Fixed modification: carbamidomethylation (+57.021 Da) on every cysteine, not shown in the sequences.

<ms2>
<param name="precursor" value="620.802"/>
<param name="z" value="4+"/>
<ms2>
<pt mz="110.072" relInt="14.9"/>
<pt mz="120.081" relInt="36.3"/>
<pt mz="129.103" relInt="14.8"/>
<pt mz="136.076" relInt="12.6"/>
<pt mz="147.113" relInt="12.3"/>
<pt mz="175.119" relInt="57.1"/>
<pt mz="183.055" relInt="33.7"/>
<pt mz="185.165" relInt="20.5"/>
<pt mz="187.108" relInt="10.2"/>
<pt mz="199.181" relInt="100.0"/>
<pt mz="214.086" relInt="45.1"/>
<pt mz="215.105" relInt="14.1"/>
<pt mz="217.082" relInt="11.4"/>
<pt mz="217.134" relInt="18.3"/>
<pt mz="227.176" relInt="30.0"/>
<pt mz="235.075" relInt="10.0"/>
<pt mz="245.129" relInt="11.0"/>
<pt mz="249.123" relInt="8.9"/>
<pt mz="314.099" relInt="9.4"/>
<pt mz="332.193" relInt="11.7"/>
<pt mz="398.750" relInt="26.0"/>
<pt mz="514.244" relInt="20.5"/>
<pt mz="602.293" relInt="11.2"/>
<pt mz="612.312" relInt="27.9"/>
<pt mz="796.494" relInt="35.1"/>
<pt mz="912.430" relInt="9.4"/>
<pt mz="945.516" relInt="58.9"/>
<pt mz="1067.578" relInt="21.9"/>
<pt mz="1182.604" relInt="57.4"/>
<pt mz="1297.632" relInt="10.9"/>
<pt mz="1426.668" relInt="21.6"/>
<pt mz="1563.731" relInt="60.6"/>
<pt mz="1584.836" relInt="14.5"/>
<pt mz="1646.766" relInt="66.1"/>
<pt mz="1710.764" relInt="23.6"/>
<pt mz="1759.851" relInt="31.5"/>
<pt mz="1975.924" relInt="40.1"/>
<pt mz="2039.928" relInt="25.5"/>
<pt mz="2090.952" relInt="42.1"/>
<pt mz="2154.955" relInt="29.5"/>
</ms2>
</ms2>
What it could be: {"IIVDSEIM[Oxidation]HEDDRLWPQPDR": "firm, 99%"}
Modifications: oxidation on M8 | Matched intensity: 63% | Bond coverage: 12 of 19 | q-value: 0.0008 | Neutral mass: 2479.179 Da
Peaks accounted for: 110.072 Imm-H, 175.119 y(1), 187.108 VD-CO internal, 199.181 a(2), 215.105 VD internal, 217.082 SE internal, 227.176 b(2), 612.312 y(5), 912.430 y(14)^2, 1067.578 y(8), 1182.604 y(9), 1297.632 y(10), 1426.668 y(11), 1563.731 y(12), 1646.766 y(13)-CH4SO, 1710.764 y(13), 1759.851 y(14)-CH4SO, 1975.924 y(16)-CH4SO, 2039.928 y(16), 2090.952 y(17)-CH4SO, 2154.955 y(17)

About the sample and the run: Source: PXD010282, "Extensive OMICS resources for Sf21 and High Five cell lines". The study's record names Spodoptera frugiperda and Trichoplusia ni. Sample conditions: strain: Sf21; material: cells; extract: tryptic peptides, high pH reversed-phase prefractionated; method: MaxQuant Andromeda peak list, HCD FTMS. enzyme=trypsin. These are deconvoluted peaks, so an ion of higher charge, the precursor included, can appear at its 1+ m/z.